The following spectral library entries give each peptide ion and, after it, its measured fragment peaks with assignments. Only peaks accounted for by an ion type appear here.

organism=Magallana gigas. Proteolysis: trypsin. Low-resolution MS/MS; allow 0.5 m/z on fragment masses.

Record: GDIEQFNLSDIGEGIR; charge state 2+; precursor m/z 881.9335
345.30	20	y3
474.35	6	y4
531.30	91	y5
532.26	15	y5+i
543.33	9	b5
644.42	27	y6
645.39	8	y6+i
666.05	12	y12-H2O(2+)
673.35	7	b6-NH3
675.15	7	y12(2+)
690.38	22	b6
759.47	36	y7
760.45	6	y7+i
787.41	17	b7-NH3
788.52	11	b7-NH3+i
796.16	10	y14(2+)
804.40	14	b7
844.54	61	y15-H2O(2+)
846.49	100	y8
847.48	31	y8+i
872.78	17	precursor-H2O(2+)
900.47	25	b8-NH3
901.46	13	b8-NH3+i
917.42	26	b8
918.45	11	b8+i
959.54	39	y9
960.57	15	y9+i
987.42	10	b9-NH3
1004.53	11	b9
1073.59	60	y10
1074.64	26	y10+i
1119.50	15	b10
1120.52	7	b10+i
1214.68	13	b11-H2O
1215.63	16	b11-NH3
1220.69	38	y11
1221.62	22	y11+i
1232.58	34	b11
1233.64	19	b11+i
1348.72	19	y12
1349.72	8	y12+i
1418.71	14	b13
1419.66	7	b13+i
1571.77	6	b15-NH3
1588.79	11	b15
Estimated probability: 99%

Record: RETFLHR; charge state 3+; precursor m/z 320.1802
110.19	5	imm. H
120.12	19	imm. F
156.66	19	y2(2+)
175.13	16	y1
213.24	9	y3(2+)
286.71	25	y4(2+)
312.27	100	y2
387.28	30	b3
388.29	10	b3+i
425.31	21	y3
426.31	5	y3+i
534.24	58	b4
535.24	18	b4+i
647.35	6	b5
Estimated probability: 99%